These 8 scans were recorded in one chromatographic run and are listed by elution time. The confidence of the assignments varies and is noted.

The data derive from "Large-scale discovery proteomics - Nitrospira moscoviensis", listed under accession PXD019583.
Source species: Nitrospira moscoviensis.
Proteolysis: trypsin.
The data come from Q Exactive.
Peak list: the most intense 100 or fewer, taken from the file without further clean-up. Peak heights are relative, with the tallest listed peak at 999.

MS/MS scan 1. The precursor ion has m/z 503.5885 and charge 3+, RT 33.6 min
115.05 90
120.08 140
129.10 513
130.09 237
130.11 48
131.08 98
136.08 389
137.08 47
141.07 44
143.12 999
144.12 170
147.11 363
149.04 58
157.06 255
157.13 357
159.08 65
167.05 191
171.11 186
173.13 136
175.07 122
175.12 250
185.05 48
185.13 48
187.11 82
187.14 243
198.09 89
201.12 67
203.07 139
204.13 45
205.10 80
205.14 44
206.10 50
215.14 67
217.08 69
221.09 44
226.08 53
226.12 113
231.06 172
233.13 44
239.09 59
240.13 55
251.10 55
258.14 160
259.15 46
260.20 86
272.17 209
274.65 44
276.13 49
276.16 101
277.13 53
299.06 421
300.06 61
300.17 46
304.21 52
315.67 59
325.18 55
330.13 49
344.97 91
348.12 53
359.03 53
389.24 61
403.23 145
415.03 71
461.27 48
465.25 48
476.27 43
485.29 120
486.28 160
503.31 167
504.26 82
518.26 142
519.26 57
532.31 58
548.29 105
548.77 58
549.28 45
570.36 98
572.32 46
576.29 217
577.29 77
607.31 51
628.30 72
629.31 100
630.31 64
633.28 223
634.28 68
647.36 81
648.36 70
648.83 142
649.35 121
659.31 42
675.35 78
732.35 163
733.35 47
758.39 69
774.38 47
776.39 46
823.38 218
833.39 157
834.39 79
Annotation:
| m/z | ion |
|---|---|
| 175.12 | y1 |
| 633.28 | y5 |
| 576.29 | b5 |
| 732.35 | y6 |
| 833.39 | y7 |
| 403.23 | y3 |
| 518.26 | y4 |
| 120.08 | Imm-F |
| 548.29 | a5 |
| 647.36 | a6 |
| 834.39 | y7 isotope |
| 675.35 | b6 |
| 577.29 | b5 isotope |
| 648.36 | a6 isotope |
| 758.39 | b7-H2O |
| 519.26 | y4 isotope |
| 733.35 | y6 isotope |
| 776.39 | b7 |
Rank 1: FRGSQVTVDDVER isolated at M+1 (90%)
PTMs: none | Cleavages seen: 7 of 12 | Measured neutral mass: 1507.744 Da (M+1 peak)

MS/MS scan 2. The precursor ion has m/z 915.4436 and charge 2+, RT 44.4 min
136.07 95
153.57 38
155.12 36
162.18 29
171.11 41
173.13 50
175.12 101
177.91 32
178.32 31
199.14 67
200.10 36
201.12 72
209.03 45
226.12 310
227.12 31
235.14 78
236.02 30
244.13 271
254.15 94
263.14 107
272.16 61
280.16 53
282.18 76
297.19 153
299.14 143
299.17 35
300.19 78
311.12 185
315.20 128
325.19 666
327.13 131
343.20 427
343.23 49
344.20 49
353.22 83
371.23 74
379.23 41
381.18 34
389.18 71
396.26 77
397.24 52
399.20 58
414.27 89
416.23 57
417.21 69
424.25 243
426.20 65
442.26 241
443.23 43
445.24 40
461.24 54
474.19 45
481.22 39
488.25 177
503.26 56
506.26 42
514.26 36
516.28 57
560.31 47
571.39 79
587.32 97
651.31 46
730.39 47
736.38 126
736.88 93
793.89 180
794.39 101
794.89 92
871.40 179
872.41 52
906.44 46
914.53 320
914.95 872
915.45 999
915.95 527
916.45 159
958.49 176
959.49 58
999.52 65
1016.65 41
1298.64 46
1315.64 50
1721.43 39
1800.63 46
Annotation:
| m/z | ion |
|---|---|
| 915.45 | precursor++ isotope |
| 914.95 | precursor++ |
| 915.95 | precursor++ 2nd isotope |
| 793.89 | y14++ |
| 871.40 | b7 |
| 958.49 | y9 |
| 916.45 | precursor++ 3rd isotope |
| 736.38 | y13++ |
| 794.39 | y14++ isotope |
| 175.12 | y1 |
| 736.88 | y13++ isotope |
| 794.89 | y14++ 2nd isotope |
| 399.20 | y4-NH3 |
| 959.49 | y9 isotope |
| 416.23 | y4 |
| 503.26 | y5 |
| 872.41 | b7 isotope |
| 1315.64 | y12 |
| 730.39 | y7 |
| 1298.64 | y12-NH3 |
| 906.44 | precursor-NH3++ |
| 514.26 | b4 |
Rank 1: LEDRELDVEQVSPSGR isolated at M+1 (90%)
PTMs: none | Cleavages seen: 8 of 15 | Measured neutral mass: 1828.873 Da (M+1 peak)

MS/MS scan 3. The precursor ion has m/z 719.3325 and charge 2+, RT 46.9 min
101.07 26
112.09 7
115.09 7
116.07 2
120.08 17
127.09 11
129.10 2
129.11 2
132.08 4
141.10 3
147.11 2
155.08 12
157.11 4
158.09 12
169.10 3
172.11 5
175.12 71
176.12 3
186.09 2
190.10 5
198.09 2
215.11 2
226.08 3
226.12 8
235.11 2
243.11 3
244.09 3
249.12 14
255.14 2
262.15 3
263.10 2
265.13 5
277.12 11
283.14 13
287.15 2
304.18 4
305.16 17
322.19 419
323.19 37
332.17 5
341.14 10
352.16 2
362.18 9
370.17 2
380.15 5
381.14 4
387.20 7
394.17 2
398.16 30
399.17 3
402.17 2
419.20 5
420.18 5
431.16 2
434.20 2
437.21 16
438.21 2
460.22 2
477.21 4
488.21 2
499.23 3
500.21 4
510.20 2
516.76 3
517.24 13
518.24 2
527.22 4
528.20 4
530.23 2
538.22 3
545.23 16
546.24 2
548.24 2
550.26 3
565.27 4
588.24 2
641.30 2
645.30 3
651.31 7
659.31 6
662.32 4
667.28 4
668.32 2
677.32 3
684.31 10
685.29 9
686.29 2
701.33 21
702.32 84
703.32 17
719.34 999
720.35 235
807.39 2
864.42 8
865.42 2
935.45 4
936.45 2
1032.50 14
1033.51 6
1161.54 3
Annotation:
| m/z | ion |
|---|---|
| 175.12 | y1 |
| 120.08 | Imm-F |
| 249.12 | a2 |
| 1032.50 | y10 |
| 158.09 | y1-NH3 |
| 277.12 | b2 |
| 864.42 | y8 |
| 651.31 | y5 |
| 387.20 | y3 |
| 112.09 | Imm-R-NH3 |
| 1033.51 | y10 isotope |
| 157.11 | y1-H2O |
| 935.45 | y9 |
| 550.26 | y4 |
| 516.76 | y10++ |
| 176.12 | y1 isotope |
| 1161.54 | y11 |
| 129.11 | Imm-R |
| 865.42 | y8 isotope |
| 370.17 | y3-NH3 |
| 807.39 | y7 |
| 936.45 | y9 isotope |
Rank 1: FEEPAGGVTYPDR (99%)
PTMs: none | Cleavages seen: 9 of 12 | Measured neutral mass: 1436.650 Da

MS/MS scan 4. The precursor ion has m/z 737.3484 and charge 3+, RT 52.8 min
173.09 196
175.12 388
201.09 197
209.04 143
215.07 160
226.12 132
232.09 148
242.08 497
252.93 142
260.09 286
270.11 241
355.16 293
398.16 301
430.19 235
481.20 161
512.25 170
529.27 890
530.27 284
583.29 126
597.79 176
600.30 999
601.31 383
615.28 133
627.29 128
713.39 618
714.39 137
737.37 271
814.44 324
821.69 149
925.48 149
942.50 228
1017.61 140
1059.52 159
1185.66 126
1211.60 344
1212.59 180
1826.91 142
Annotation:
| m/z | ion |
|---|---|
| 600.30 | y6 |
| 529.27 | y5 |
| 713.39 | y7 |
| 242.08 | b2-H2O |
| 175.12 | y1 |
| 1211.60 | y12 |
| 814.44 | y8 |
| 398.16 | PGDQ internal |
| 355.16 | b3-H2O |
| 260.09 | b2 |
| 530.27 | y5 isotope |
| 270.11 | PGD internal |
| 430.19 | b4 |
| 942.50 | y9 |
| 201.09 | AE internal |
| 173.09 | AE-CO internal |
| 597.79 | y12-NH3++ |
| 512.25 | y5-NH3 |
| 925.48 | y9-NH3 |
| 232.09 | a2 |
| 714.39 | y7 isotope |
| 615.28 | b6 |
| 226.12 | APG internal |
| 583.29 | y6-NH3 |
Rank 1: (+57.02)-DSLGANVGNNPGDQTIAPGAER (40%)
Measured neutral mass: 2209.023 Da

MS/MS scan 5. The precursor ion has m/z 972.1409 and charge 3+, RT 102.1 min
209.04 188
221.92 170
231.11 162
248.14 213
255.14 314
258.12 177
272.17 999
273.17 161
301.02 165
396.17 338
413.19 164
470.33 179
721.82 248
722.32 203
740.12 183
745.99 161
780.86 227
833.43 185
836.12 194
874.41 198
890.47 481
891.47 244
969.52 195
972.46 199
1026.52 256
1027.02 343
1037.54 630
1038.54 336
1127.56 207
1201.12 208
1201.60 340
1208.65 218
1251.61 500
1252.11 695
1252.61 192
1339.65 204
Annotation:
| m/z | ion |
|---|---|
| 272.17 | y2 |
| 1252.11 | y22++ isotope |
| 1037.54 | y9 |
| 1251.61 | y22++ |
| 890.47 | y8 |
| 1027.02 | y18++ isotope |
| 396.17 | b3-NH3 |
| 1038.54 | y9 isotope |
| 255.14 | y2-NH3 |
| 1026.52 | y18++ |
| 891.47 | y8 isotope |
| 248.14 | a2 |
| 1127.56 | y20++ |
| 1252.61 | y22++ 2nd isotope |
| 258.12 | b2-H2O |
| 413.19 | b3 |
| 273.17 | y2 isotope |
Rank 1: QFHTFSN(+0.98)DRELTVMGLFGSFVVEPR (75%)
Measured neutral mass: 2913.401 Da

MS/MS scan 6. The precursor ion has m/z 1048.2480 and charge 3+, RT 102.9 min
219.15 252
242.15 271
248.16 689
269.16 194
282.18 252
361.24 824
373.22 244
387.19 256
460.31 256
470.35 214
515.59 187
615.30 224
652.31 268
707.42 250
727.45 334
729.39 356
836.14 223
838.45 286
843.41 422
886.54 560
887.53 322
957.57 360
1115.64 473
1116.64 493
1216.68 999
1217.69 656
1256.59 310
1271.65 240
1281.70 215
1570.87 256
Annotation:
| m/z | ion |
|---|---|
| 1216.68 | y12 |
| 361.24 | y3 |
| 248.16 | y2 |
| 1217.69 | y12 isotope |
| 886.54 | y8 |
| 1116.64 | y11 isotope |
| 1115.64 | y11 |
| 843.41 | b8 |
| 957.57 | y9 |
| 727.45 | PFKIQL internal |
| 887.53 | y8 isotope |
| 242.15 | IQ internal |
| 387.19 | SIAD internal |
| 460.31 | y4 |
| 282.18 | b3-H2O |
| 373.22 | PFK internal |
| 615.30 | b6 |
Rank 1: VSIADELDPFKIQLLGSVTGTAGQQLVITK isolated at M+1 (90%)
PTMs: none | Cleavages seen: 9 of 29 | Measured neutral mass: 3141.722 Da (M+1 peak)

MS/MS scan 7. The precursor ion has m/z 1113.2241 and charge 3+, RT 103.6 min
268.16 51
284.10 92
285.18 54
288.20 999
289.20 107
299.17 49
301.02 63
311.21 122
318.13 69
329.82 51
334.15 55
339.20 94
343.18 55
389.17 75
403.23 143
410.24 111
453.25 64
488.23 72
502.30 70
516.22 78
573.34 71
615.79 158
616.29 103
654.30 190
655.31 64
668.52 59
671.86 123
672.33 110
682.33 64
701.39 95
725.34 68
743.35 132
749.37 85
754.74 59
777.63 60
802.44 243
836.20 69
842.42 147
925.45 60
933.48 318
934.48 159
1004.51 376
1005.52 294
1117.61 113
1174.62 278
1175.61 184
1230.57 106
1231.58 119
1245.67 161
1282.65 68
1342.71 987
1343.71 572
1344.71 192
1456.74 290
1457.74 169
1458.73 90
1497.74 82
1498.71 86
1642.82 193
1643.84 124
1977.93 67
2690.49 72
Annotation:
| m/z | ion |
|---|---|
| 288.20 | y2 |
| 1342.71 | y13 |
| 1343.71 | y13 isotope |
| 1004.51 | y9 |
| 933.48 | y8 |
| 1005.52 | y9 isotope |
| 1456.74 | y14 |
| 1174.62 | y11 |
| 802.44 | y7 |
| 1344.71 | y13 2nd isotope |
| 654.30 | b9-H2O |
| 1175.61 | y11 isotope |
| 1457.74 | y14 isotope |
| 1245.67 | y12 |
| 934.48 | y8 isotope |
| 842.42 | b11 |
| 403.23 | y3 |
| 743.35 | b10 |
| 671.86 | y13++ |
| 1231.58 | b15 isotope |
| 1117.61 | y10 |
| 410.24 | PAGLA internal |
| 289.20 | y2 isotope |
| 1230.57 | b15 |
| 701.39 | y6 |
| 339.20 | PAGL internal |
| 1458.73 | y14 2nd isotope |
| 1497.74 | b18-H2O |
| 516.22 | b7 |
| 389.17 | TTDA internal |
| 488.23 | a7 |
| 573.34 | y5 |
| 502.30 | y4 |
| 318.13 | TTD internal |
| 725.34 | b10-H2O |
| 1977.93 | b21-NH3 |
| 655.31 | b9-H2O isotope |
| 925.45 | b12-H2O |
Rank 1: AAGMGGAGVAVTTDALATYW(+15.99)NPAGLAMTQAVDIR isolated at M+1 (90%)
PTMs: oxidation on W20 | Cleavages seen: 17 of 33 | Measured neutral mass: 3336.650 Da (M+1 peak)

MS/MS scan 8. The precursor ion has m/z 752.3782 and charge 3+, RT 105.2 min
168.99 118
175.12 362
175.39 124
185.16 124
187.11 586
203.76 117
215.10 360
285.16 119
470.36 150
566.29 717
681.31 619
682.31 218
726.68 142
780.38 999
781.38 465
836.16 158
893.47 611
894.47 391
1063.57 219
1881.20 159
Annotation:
| m/z | ion |
|---|---|
| 780.38 | y6 |
| 566.29 | y4 |
| 681.31 | y5 |
| 893.47 | y7 |
| 187.11 | a2 |
| 781.38 | y6 isotope |
| 894.47 | y7 isotope |
| 175.12 | y1 |
| 215.10 | b2 |
| 1063.57 | y9 |
| 682.31 | y5 isotope |
Rank 1: DVGQVEVTSFEGLLVDYVER isolated at M+1 (90%)
PTMs: none | Cleavages seen: 7 of 19 | Measured neutral mass: 2254.113 Da (M+1 peak)